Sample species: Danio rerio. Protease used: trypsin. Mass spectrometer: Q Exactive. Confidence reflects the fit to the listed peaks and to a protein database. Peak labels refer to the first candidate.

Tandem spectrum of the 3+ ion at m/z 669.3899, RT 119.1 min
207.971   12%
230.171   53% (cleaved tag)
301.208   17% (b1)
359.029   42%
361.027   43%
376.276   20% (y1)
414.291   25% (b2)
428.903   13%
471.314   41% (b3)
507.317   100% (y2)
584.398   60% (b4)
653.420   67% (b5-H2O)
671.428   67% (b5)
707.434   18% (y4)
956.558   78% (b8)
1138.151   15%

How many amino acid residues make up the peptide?
15 amino acid residues.

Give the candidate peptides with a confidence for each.
(tmt)-AIGLSVADLTESIMK(tmt)
Estimated confidence: 99%

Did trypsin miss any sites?
There are none.